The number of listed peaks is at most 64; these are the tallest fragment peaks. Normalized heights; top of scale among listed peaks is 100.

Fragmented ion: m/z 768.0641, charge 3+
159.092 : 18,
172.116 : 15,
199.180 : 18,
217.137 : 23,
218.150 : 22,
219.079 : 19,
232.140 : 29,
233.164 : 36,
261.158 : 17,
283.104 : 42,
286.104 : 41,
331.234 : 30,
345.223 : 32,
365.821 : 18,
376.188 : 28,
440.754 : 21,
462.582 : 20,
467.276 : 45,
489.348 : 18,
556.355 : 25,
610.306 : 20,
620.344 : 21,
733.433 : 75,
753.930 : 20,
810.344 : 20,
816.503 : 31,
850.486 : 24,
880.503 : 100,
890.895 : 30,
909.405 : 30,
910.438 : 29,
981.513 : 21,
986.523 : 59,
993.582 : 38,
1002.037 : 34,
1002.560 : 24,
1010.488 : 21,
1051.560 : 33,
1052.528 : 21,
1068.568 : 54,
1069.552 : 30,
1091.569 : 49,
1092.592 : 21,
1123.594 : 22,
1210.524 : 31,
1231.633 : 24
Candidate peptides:
* EGNPPWEVTEAVLFIM[+15.9949]AAIAK: almost certain
Mods: oxidation on M16 | Molecular formula: C106H164N24O31S | Bonds covered: 9 of 20 | From protein: Transportin-3 (TNPO3, Q9Y5L0) | Location: 429-449 | Protein's organism: Homo sapiens | Precursor neutral mass: 2301.170 Da | Stretches of unproven order: E1-E7, T9-A11, M16-A18, A20-K21
Peak labels:
880.503: y(8)
733.433: y(7)
283.104: b(3)-H2O
993.582: y(9)
816.503: y(8)-CH4SO
1210.524: b(11)
909.405: b(8)
331.234: y(3)
556.355: y(6)-CH4SO
218.150: y(2)
620.344: y(6)
440.754: y(8)^2
810.344: b(7)
159.092: imm W

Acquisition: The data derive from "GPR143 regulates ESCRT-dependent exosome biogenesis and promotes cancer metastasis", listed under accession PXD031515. Organism: Homo sapiens. Which instrument? Q Exactive.